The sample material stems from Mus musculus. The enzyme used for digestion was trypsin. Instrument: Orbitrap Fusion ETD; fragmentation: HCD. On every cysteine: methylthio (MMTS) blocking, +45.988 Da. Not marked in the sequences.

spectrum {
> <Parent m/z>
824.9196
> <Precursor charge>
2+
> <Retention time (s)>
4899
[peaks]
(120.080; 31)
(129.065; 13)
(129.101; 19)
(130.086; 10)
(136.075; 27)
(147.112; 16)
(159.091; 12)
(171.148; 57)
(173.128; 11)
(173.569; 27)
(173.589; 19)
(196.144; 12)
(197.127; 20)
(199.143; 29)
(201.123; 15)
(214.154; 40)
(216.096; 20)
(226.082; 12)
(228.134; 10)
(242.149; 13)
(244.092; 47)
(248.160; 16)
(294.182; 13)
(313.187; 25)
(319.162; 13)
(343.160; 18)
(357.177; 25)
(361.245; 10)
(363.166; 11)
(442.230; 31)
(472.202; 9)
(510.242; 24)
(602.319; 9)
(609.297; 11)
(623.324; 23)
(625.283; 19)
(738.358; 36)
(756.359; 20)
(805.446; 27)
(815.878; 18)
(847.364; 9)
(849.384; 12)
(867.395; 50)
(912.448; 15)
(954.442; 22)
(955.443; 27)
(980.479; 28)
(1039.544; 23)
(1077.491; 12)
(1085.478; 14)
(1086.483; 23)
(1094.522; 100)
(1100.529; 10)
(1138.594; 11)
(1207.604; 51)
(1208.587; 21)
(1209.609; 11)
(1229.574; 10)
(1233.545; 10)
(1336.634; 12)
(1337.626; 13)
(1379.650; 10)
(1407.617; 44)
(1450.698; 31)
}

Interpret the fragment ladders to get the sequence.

The neutral mass of the precursor (m/z 824.9196, 2+) is 1647.825 Da.

y ions read from the C-terminal end; the starting point is water plus a proton (19.018):
y1 147.112: +128.094 = K
y2 248.160: +101.048 = T
y3 361.245: +113.085 = L/I
y4 510.242: +148.997 = C(+45.99)
y5 623.324: +113.082 = L/I
y6 738.358: +115.034 = D
y7 867.395: +129.037 = E
y8 980.479: +113.084 = L/I
y9 1094.522: +114.043 = N
y10 1207.604: +113.082 = L/I
y12 1450.698: +243.094 = a gap, perhaps D + Q, or E + N, or G + W
Mass difference, last y ion to MH+: 198.13 = tentatively V + V

b fragments, read from the N-terminus, starting with one proton (1.007):
b2 199.143: +198.136 = tentatively V + V
b3 313.187: +114.044 = N
b4 442.230: +129.043 = E

From these steps alone: [198.136 Da]NELNLEDLCLTK. Read L as L or I.

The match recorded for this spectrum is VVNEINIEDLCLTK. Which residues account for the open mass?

198.136 Da is VV, whose residues add up to 198.137.
Peptide mass: 1647.821 Da (calculated).

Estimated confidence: secure, 99%
Identified fragments: 129.101: y1-H2O; 130.086: y1-NH3; 147.112: y1; 171.148: a2; 199.143: b2; 216.096: int. NE-CO; 226.082: int. NE-H2O; 228.134: int. IN; 244.092: int. NE; 248.160: y2; 313.187: b3; 343.160: int. VNE; 357.177: int. NEI; 361.245: y3; 442.230: b4; 472.202: int. NIED; 510.242: y4; 623.324: y5; 738.358: y6; 849.384: y7-H2O; 867.395: y7; 980.479: y8; 1077.491: y9-NH3; 1094.522: y9; 1207.604: y10; 1450.698: y12